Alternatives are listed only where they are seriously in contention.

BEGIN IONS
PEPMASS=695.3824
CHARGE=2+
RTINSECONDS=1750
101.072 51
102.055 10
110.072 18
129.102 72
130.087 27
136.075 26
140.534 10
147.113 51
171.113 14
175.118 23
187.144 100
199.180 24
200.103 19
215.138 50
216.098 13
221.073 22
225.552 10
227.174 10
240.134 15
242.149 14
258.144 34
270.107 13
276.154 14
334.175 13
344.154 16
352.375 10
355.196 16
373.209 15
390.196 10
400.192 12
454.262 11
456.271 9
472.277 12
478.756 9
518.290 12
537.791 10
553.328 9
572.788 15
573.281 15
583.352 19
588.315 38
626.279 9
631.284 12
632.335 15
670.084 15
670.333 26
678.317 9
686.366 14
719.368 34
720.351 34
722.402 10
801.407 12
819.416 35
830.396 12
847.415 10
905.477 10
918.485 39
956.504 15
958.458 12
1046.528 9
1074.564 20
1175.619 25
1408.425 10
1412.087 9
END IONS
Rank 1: TLGTLKSIGEENK (confidence 0.80); alternatively TLGTLKSIGENEK (confidence 0.10); alternatively none of these (confidence 0.10)
Precursor neutral mass: 1388.750 Da
Peak annotations under the best match:
ion	m/z
y1	147.113
y3	390.196
y11	1175.619
y11++	588.315
b2	215.138
b4	373.209
y1-H2O	129.102
y1-NH3	130.087
b4-H2O	355.196
a2	187.144
p-H2O++	686.366
int. SIG-H2O	240.134
int. SIG	258.144
imm E	102.055

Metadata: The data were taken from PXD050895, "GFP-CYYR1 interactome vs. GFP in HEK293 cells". In terms of species, the sample is from Homo sapiens. Conditions of this sample: strain: HEK293; material: cell lysate; extract: GFP-Trap affinity pull-down. Peptides were generated by digestion with trypsin. The spectra come from Q Exactive HF-X, and fragmentation was by HCD.